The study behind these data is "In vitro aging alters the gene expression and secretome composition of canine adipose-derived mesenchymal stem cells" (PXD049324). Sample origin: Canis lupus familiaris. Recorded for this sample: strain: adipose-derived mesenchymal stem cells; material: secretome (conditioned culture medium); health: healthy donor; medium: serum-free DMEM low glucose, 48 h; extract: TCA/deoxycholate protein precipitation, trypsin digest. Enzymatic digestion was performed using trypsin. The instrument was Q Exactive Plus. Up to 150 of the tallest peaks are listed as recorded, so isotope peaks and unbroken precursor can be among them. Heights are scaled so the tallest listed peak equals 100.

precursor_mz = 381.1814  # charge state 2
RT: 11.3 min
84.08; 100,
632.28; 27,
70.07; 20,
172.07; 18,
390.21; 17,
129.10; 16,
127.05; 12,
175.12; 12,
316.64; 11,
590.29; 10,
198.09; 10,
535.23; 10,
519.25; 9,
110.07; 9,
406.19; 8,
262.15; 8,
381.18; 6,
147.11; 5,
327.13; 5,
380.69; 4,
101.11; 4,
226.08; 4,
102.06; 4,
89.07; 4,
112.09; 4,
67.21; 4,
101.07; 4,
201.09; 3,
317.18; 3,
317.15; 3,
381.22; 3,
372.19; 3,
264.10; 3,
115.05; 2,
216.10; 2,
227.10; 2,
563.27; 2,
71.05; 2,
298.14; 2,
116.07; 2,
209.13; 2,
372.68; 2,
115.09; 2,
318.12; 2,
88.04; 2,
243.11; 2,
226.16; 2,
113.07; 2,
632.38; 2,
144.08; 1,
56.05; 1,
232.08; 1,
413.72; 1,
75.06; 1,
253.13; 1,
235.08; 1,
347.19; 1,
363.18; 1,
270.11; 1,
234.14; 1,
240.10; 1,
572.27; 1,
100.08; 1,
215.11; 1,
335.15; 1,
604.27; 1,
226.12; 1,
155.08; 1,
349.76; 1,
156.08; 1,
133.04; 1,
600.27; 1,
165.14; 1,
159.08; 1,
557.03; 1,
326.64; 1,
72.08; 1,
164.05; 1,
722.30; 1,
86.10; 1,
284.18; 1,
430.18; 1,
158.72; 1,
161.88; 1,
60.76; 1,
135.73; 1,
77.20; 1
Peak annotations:
y1 +R: 175.12
y2 +S: 262.15
y3 +Q: 390.21
y4 +E: 519.25
y5 +A: 590.29
b2 +GN: 172.07
b3 +A: 243.11
b3-NH3: 226.08
a2: 144.08
a3: 215.11
precursor++: 381.18
imm Q: 101.07
imm E: 102.06
imm R-NH3: 112.09
Putative peptide: GNAEQSR (99%)
Modifications: none; Theoretical neutral mass: 760.3464 Da; Mass error: +2.4 ppm; Matched intensity: 23%; Species: Bos taurus